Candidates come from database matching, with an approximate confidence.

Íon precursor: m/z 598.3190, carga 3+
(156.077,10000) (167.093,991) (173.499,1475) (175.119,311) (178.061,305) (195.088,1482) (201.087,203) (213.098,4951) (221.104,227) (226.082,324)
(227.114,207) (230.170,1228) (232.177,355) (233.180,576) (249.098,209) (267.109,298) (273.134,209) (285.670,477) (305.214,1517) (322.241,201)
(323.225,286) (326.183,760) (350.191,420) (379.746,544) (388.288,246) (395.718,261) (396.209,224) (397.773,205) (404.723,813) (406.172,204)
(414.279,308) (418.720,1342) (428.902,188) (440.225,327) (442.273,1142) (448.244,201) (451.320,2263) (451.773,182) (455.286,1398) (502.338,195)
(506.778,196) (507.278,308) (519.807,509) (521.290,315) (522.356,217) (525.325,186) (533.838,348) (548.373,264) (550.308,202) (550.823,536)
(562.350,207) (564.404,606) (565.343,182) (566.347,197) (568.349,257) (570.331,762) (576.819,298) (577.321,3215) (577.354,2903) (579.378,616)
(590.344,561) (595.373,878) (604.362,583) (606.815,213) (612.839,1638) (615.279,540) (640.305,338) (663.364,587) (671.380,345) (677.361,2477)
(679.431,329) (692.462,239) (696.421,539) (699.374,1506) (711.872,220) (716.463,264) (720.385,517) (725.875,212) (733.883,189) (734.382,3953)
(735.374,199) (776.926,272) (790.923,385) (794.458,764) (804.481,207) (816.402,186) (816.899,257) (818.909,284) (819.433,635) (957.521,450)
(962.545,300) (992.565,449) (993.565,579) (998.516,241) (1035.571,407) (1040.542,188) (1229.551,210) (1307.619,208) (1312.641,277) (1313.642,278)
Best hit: (tmtpro)-HQEHYDDIK(tmtpro)
Certainty: 99%
Not ruled out: nothing close
PTMs: a TMTpro tag on the N-terminus and a TMTpro tag on K9; Precursor error: -2.7 ppm; Intensity explained: 18%; Bond coverage: 8 of 8; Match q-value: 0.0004; Source protein: Spectrin alpha chain, erythrocytic 1 (Spta1, D4A678); Residues: 1329-1337
Peak annotations: y1 at 451.320, y2 at 564.404, y3 at 679.431, y4 at 794.458, y5 at 957.521, b1 at 442.273, b2 at 570.331, b2 2+ at 285.670, b3 at 699.374, b3 2+ at 350.191, b4 2+ at 418.720, b7 at 1229.551, b7 2+ at 615.279, a1 at 414.279, a3 at 671.380, whole tag at 305.214

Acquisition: Sample source (organism): Rattus norvegicus. Peptides were produced with trypsin as the protease. Measured on Orbitrap Fusion (HCD).